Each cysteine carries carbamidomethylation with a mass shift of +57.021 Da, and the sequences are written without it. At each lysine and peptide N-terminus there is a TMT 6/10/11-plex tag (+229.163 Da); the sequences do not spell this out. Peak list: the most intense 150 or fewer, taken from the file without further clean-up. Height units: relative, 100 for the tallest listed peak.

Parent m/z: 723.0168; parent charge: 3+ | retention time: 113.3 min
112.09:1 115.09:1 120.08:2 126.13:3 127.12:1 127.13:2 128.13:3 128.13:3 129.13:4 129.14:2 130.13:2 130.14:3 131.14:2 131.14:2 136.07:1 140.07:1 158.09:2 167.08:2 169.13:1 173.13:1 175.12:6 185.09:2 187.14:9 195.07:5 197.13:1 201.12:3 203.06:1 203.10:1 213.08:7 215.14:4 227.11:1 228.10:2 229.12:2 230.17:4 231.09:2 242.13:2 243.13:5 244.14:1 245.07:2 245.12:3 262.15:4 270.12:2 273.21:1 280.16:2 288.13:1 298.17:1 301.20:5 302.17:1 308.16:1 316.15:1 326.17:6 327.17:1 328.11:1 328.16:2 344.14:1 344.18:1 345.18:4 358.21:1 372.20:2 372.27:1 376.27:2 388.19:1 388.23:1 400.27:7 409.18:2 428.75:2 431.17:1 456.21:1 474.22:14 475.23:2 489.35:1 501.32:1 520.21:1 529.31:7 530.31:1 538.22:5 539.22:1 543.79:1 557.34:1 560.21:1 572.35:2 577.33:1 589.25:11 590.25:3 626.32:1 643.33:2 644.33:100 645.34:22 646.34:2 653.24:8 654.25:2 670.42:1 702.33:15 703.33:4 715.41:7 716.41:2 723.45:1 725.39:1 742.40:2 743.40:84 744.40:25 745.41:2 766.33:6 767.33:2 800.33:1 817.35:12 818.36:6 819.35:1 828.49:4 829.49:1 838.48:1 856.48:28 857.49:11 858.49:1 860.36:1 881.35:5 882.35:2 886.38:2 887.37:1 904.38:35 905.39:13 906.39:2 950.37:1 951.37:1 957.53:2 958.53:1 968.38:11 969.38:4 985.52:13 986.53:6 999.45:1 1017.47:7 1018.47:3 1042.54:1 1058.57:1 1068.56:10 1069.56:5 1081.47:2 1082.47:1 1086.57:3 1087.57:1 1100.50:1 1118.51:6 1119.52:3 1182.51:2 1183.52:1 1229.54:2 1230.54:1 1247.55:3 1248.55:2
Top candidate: AVEDVLETLSDIDEM(ox)SR, 0.99
Elemental formula: C87[13C]4H152N21[15N]O36S
Matched intensity: 91%
Residues the ladder does not order: none
Matched peaks: 644.33 b4, 743.40 b5, 904.38 y8-CH4SO, 856.48 b6, 744.40 b5 isotope, 645.34 b4 isotope, 702.33 y6-CH4SO, 474.22 y4-CH4SO, 905.39 y8-CH4SO isotope, 985.52 b7, 817.35 y7-CH4SO, 968.38 y8, 589.25 y5-CH4SO, 857.49 b6 isotope, 1068.56 b8-H2O, 187.14 internal-TL-CO, 653.24 y5, 213.08 internal-ET-H2O, 529.31 b3, 715.41 a5, 400.27 b2, 1017.47 y9-CH4SO, 1118.51 y10-CH4SO, 175.12 y1, 766.33 y6, 326.17 internal-LET-H2O, 818.36 y7-CH4SO isotope, 986.53 b7 isotope, 243.13 internal-LE, 538.22 y4, 301.20 b1, 881.35 y7, 1069.56 b8-H2O isotope, 703.33 y6-CH4SO isotope, 345.18 y3-CH4SO, 969.38 y8 isotope, 215.14 internal-TL, 262.15 y2, 230.17 intact tag, 129.13 reporter ion, 828.49 a6, 201.12 internal-LS, 1018.47 y9-CH4SO isotope, 1119.52 y10-CH4SO isotope, 1247.55 y11-CH4SO, 128.13 reporter ion, 126.13 reporter ion, 128.13 reporter ion, 245.12 y2-NH3, 590.25 y5-CH4SO isotope, 130.14 reporter ion, 1086.57 b8, 1081.47 y9, 745.41 b5 2nd isotope, 129.14 reporter ion, 654.25 y5 isotope, 245.07 internal-ED, 882.35 y7 isotope, 767.33 y6 isotope, 716.41 a5 isotope, 1248.55 y11-CH4SO isotope, 127.13 reporter ion, 475.23 y4-CH4SO isotope, 646.34 b4 2nd isotope, 906.39 y8-CH4SO 2nd isotope, 229.12 internal-VE, 1182.51 y10, 130.13 reporter ion, 409.18 y3, 231.09 internal-ET, 131.14 reporter ion, 131.14 reporter ion, 158.09 y1-NH3, 957.53 a7, 1087.57 b8 isotope, 431.17 internal-SDID, 316.15 internal-LSD, 530.31 b3 isotope, 112.09 Imm-R-NH3, 127.12 reporter ion, 203.10 internal-ET-CO, 344.18 internal-LET, 273.21 a1, 725.39 b5-H2O, 501.32 a3, 858.49 b6 2nd isotope, 372.27 a2, 244.14 y2-H2O, 819.35 y7-CH4SO 2nd isotope, 838.48 b6-H2O, 950.37 y8-H2O, 173.13 internal-LS-CO, 197.13 internal-TL-H2O, 302.17 internal-TLS, 520.21 y4-H2O, 951.37 y8-H2O isotope, 1082.47 y9 isotope, 626.32 b4-H2O, 203.06 internal-SD, 829.49 a6 isotope, 958.53 a7 isotope, 1183.52 y10 isotope, 327.17 internal-LET-H2O isotope, 539.22 y4 isotope, 344.14 internal-VED

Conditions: Species sampled: Mus musculus. Sample conditions: run type: fraction series; material: striatum; mixed conditions: vehicle + L-dopa and sitagliptin + L-dopa; fraction: fraction 05. Enzyme used for proteolysis: trypsin. Fragmentation: HCD; instrument: Orbitrap Exploris 240.